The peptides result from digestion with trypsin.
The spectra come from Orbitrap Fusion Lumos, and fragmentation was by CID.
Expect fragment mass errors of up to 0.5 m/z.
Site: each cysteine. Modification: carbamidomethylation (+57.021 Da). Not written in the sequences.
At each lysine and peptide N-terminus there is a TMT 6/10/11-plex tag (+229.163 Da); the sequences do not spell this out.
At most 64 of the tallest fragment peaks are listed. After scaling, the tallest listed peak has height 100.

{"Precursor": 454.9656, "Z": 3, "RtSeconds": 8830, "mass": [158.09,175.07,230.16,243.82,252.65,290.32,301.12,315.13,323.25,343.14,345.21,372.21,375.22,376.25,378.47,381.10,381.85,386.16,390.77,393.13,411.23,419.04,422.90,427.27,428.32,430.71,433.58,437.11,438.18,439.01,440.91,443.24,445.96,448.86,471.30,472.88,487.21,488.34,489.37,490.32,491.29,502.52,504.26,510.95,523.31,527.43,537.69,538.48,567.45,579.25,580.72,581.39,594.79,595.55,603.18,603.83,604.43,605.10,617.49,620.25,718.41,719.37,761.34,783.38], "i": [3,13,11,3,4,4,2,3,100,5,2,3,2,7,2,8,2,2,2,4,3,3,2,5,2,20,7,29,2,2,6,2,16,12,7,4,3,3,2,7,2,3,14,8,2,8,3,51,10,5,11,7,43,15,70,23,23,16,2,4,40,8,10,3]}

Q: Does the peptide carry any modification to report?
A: No.

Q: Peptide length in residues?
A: Residues: 7.

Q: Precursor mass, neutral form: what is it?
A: (m/z − 1.00728) × 3 = 1361.875 Da.

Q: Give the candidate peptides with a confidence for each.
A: LFLDKIR
Match probability: 99%

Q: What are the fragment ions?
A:
* 175.07 = y1
* 323.25 = y3++
* 381.10 = y4++
* 437.11 = y5++
* 510.95 = y6++
* 343.14 = b1
* 490.32 = b2
* 603.18 = b3
* 718.41 = b4
* 538.48 = b5++
* 594.79 = b6++
* 158.09 = y1-NH3
* 491.29 = b2 isotope
* 719.37 = b4 isotope

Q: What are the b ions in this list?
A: b1, b2, b3, b4, b5 and b6.

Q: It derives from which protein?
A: DNA dC->dU-editing enzyme APOBEC3 (Apobec3, P60705), residues 292 to 298; it is shared, with other genes numbering 1.

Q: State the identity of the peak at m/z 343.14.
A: The ion at m/z 343.14 is b1, corresponding to the first residue (L), charge 1+.

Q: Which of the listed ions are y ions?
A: y1, y3, y4, y5 and y6.